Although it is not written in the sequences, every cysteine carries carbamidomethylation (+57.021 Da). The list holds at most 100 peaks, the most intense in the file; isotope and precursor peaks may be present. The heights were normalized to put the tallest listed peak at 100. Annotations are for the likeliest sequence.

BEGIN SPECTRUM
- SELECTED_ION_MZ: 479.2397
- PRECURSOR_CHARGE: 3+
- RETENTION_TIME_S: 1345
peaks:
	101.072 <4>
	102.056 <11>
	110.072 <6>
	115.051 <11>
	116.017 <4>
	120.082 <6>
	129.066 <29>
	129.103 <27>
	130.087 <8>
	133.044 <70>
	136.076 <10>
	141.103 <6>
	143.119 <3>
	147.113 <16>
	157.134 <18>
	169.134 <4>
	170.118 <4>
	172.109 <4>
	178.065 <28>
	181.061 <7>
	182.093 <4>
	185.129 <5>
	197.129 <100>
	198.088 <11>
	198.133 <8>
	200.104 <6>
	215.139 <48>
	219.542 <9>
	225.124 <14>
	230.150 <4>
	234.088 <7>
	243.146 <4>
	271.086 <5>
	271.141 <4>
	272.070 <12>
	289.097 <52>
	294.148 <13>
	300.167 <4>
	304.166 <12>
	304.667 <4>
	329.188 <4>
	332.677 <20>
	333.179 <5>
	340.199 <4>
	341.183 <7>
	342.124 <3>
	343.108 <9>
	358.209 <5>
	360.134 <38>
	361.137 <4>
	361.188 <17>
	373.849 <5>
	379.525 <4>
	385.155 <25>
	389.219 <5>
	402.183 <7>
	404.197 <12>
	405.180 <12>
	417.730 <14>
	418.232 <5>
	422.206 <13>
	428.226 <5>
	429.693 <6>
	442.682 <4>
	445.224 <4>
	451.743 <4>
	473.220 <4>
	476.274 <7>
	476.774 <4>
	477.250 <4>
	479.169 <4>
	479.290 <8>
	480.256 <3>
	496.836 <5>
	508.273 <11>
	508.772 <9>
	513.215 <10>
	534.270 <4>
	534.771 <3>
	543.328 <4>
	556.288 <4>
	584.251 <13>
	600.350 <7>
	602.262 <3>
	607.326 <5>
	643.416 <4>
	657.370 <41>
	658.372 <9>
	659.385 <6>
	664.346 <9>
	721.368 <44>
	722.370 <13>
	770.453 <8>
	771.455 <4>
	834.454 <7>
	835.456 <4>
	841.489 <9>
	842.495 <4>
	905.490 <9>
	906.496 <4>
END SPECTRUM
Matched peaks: 147.11 is y1 +K, 294.15 is y2 +M[+15.9949], 422.21 is y3 +Q, 664.35 is y4 +K[+114.0429], 332.68 is y4^2+, 721.37 is y5 +G, 361.19 is y5^2+, 834.45 is y6 +I, 417.73 is y6^2+, 905.49 is y7 +A, 602.26 is b5, 129.10 is y1-H2O, 130.09 is y1-NH3, 230.15 is y2-CH4SO, 358.21 is y3-CH4SO, 404.20 is y3-H2O, 405.18 is y3-NH3, 600.35 is y4-CH4SO, 657.37 is y5-CH4SO, 329.19 is y5-CH4SO^2+, 770.45 is y6-CH4SO, 841.49 is y7-CH4SO, 225.12 is b2-H2O, 385.16 is b3-H2O, 513.22 is b4-H2O, 584.25 is b5-H2O, 102.06 is a1, 215.14 is a2, 360.13 is CQA internal, 402.18 is ICQ internal, 428.23 is GK[+114.0429]Q internal, 473.22 is ICQA internal, 101.07 is imm(Q), 133.04 is imm(C(cam)), 333.18 is y4^2+ isotope, 361.14 is CQA internal isotope, 418.23 is y6^2+ isotope, 658.37 is y5-CH4SO isotope, 722.37 is y5 isotope, 771.46 is y6-CH4SO isotope, 835.46 is y6 isotope, 842.50 is y7-CH4SO isotope, 906.50 is y7 isotope
Leading candidate: EICQAIGK[+114.0429]QM[+15.9949]K (prob. 0.99)
Elemental formula: C58H102N18O20S2 | Theoretical neutral mass: 1434.6959 Da | Error: +0.9 ppm | Explained intensity: 54% | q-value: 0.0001 | Source protein: HEAT repeat-containing protein 5B (HEATR5B, Q9P2D3) | Location: 380-390 | Taxon: Homo sapiens | Neutral mass: 1434.697 Da | Order not shown by the fragments: E1-Q4

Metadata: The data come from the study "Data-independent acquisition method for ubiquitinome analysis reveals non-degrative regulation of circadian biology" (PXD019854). Organism of origin: Homo sapiens. Conditions of this sample: strain: U2OS; material: cells; treatment: MG132 (proteasome inhibitor); dose: 10 µM; time: 4 h; medium: DMEM with 10% fetal bovine serum; extract: diGly (K-ε-GG) antibody enrichment; fraction: pool P2. The digestion used trypsin. How were the spectra acquired? On Q Exactive, using HCD.